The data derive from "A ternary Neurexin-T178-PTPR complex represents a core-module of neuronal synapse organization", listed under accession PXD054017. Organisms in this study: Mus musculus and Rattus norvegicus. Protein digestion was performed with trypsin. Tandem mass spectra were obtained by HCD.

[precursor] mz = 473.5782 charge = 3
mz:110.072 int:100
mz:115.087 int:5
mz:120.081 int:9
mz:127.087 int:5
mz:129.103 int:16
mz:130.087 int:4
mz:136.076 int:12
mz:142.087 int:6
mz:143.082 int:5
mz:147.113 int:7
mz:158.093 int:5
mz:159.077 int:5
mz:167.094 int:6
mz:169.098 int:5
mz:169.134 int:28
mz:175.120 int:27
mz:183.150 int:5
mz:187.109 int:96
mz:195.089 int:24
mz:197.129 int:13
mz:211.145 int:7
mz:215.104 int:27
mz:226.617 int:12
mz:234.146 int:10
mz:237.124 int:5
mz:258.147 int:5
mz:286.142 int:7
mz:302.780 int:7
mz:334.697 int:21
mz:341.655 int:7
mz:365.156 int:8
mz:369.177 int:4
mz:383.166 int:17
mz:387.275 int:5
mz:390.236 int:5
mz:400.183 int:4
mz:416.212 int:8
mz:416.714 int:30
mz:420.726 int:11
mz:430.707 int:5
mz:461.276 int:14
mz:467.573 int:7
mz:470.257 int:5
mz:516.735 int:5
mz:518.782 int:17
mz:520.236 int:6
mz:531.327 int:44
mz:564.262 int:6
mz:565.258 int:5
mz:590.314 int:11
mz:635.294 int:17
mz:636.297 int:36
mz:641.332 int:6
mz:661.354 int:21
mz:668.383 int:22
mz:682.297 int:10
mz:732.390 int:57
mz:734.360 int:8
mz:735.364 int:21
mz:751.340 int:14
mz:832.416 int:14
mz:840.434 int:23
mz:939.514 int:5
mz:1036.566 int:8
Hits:
* HGTSPVGDHGSLVR - 0.99
PTMs: none | Formula: C59H95N21O20 | Monoisotopic mass: 1417.7062 Da | Mass error: +4.6 ppm | Intensity explained: 41% | Backbone bonds with an ion: 9 of 13 | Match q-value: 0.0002 | Stretches of unproven order: T3-S4, G7-D8, G10-S11, L12-V13
Peak annotations: [(175.120, "y1"), (387.275, "y3"), (531.327, "y5"), (668.383, "y6"), (334.697, "y6^2+"), (840.434, "y8"), (420.726, "y8^2+"), (939.514, "y9"), (470.257, "y9^2+"), (1036.566, "y10"), (518.782, "y10^2+"), (641.332, "y13^2+"), (195.089, "b2"), (383.166, "b4"), (751.340, "b8"), (516.735, "b11^2+"), (158.093, "y1-NH3"), (365.156, "b4-H2O"), (564.262, "b12-H2O^2+"), (167.094, "a2"), (467.573, "prec-H2O^3+"), (258.147, "int GSL"), (369.177, "int PVGD"), (110.072, "imm(H)")]
Likely also present: DVAAEAGVSK/2 at m/z 473.75, with y1 147.113, b2 215.104, y2 234.146, b3 286.142, y4 390.236, y5 461.276, y6 590.314, y7 661.354, y8 732.390